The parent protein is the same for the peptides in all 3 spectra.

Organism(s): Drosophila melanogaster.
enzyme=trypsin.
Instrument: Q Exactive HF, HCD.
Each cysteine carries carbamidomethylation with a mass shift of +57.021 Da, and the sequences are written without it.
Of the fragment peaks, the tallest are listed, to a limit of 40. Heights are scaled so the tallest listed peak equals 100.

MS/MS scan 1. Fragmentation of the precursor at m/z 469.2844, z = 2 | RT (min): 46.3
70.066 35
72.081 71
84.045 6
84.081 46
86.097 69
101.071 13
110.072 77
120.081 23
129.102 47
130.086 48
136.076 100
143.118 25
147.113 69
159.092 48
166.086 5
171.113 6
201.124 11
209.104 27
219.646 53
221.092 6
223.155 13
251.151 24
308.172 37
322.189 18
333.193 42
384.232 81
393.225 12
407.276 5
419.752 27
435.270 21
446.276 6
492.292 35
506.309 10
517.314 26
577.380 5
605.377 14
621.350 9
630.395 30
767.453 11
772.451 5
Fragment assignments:
147.113	y1
333.193	y2
446.276	y3
517.314	y4
630.395	y5
767.453	y6
384.232	y6 2+
419.752	y7 2+
171.113	b2
308.172	b3
492.292	b5
605.377	b6
129.102	y1-H2O
130.086	y1-NH3
143.118	a2
577.380	a6
209.104	int(AH)
223.155	int(HL-CO)
251.151	int(HL)
322.189	int(AHL)
393.225	int(AHLA)
435.270	int(HLAI)
72.081	imm V
84.081	imm K-NH3
86.097	imm L/I
110.072	imm H
159.092	imm W
Sequence: VAHLAIWK
Match probability: 99%

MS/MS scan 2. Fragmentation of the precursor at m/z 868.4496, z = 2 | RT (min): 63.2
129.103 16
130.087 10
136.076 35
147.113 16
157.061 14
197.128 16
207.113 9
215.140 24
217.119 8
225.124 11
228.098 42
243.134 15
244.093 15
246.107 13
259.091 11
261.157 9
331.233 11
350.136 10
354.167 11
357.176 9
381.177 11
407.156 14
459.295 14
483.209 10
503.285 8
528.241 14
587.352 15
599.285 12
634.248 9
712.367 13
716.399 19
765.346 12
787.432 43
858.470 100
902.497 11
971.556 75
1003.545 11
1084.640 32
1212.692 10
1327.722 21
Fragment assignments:
147.113	y1
331.233	y3
459.295	y4
587.352	y5
716.399	y6
787.432	y7
858.470	y8
971.556	y9
1084.640	y10
1212.692	y11
1327.722	y12
246.107	b3
765.346	b7
129.103	y1-H2O
130.087	y1-NH3
157.061	b2-H2O
228.098	b3-H2O
634.248	b6-H2O
244.093	int(DQ)
350.136	int(AYD)
357.176	int(DQL)
407.156	int(YDQ)
136.076	imm Y
Sequence: SSAYDQLIAAEQQAIK
Match probability: 99%

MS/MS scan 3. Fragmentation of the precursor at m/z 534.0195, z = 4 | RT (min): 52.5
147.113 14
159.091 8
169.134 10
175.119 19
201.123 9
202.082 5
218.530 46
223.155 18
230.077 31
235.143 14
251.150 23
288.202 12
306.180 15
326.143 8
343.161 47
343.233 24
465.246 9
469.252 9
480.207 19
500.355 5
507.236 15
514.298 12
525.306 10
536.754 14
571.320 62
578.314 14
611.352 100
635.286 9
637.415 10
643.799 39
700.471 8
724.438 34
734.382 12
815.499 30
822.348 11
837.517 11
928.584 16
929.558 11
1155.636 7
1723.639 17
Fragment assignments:
147.113	y1
343.233	y3
514.298	y5
571.320	y6
734.382	y7
822.348	b7
480.207	b8 2+
536.754	b9 2+
643.799	b11 2+
635.286	b11-NH3 2+
326.143	int(GGNP)
465.246	int(HLVD)
159.091	imm W
Sequence: WSHENPAHLVDIYGGNPVK
Match probability: 99%

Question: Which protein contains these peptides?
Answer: Staphylococcal nuclease domain-containing protein 1 (Tudor-SN, Q9W0S7).

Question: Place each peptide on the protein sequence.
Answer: WSHENPAHLVDIYGGNPVK (180-198), SSAYDQLIAAEQQAIK (482-497), VAHLAIWK (906-913).

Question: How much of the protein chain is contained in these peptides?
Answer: Coverage 5% (43/926 residues).